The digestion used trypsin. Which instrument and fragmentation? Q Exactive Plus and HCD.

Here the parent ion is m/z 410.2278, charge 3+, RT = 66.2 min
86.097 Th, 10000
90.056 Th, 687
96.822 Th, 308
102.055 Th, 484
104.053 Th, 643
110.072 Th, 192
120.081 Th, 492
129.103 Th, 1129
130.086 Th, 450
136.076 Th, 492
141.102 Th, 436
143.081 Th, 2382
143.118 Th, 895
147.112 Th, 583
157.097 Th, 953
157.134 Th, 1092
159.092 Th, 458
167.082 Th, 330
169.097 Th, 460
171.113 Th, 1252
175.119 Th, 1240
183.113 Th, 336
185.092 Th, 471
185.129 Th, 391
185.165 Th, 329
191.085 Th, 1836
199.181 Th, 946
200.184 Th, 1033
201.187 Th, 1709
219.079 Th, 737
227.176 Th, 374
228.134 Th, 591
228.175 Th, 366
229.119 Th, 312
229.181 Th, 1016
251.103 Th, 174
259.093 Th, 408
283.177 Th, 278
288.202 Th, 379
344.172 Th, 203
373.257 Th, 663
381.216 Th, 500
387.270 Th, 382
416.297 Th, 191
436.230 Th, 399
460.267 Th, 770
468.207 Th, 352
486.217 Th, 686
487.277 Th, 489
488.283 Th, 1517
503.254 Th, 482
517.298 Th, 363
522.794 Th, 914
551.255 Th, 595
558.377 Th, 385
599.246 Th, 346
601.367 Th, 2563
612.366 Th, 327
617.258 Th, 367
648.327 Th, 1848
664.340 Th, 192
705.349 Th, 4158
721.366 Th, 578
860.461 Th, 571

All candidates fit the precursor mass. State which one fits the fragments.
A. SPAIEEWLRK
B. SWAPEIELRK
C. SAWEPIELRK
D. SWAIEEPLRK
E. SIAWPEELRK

The peptide is SPAIEEWLRK (A).

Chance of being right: 99%
Fragment ions: y1 147.112, y3 416.297, y6 860.461, y7++ 487.277, y8++ 522.794, y9+++ 381.216, b2 185.092, y1-H2O 129.103, y1-NH3 130.086, b2-H2O 167.082, a2 157.097, a3 228.134, imm(L/I) 86.097, imm(E) 102.055, imm(W) 159.092